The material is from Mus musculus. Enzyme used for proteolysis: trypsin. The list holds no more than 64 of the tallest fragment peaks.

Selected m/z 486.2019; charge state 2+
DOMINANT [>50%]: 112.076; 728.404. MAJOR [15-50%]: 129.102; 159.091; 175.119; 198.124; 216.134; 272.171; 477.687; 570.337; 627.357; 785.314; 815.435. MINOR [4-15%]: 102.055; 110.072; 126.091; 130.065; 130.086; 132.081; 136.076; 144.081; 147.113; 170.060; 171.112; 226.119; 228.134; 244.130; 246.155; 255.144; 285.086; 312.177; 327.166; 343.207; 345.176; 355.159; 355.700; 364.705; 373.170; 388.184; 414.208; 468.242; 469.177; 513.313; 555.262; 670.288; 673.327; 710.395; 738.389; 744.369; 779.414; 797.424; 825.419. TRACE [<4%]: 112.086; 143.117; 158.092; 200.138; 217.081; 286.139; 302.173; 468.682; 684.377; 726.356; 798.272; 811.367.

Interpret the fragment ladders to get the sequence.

The uncharged mass of the precursor at m/z 486.2019 (2+) is 970.389 Da.

The y series goes from the C-terminus, and its starting value is water plus a proton (19.018):
y1 175.119: +156.101 = R
y2 312.177: +137.058 = H
y4 555.262: +243.085 = maybe D + Q, or E + N, or G + W; order not shown
y5 670.288: +115.026 = D
y6 785.314: +115.026 = D
Last y -> MH+ (whole peptide): 186.08 = W

What the steps support is WDD[243.085 Da]HR; they leave the rest open.

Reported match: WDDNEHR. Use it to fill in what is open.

243.085 = NE (calculated 243.086)
Its calculated mass is 970.389 Da, and the precursor gives 970.389.

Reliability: almost certain, 99%
Annotated peaks: p-NH3 2+ 477.687; imm. W 159.091; y1 175.119; y6 785.314; imm. H 110.072; y5 670.288; y4 555.262; y2 312.177; imm. E 102.055; imm. R-NH3 112.086; y1-NH3 158.092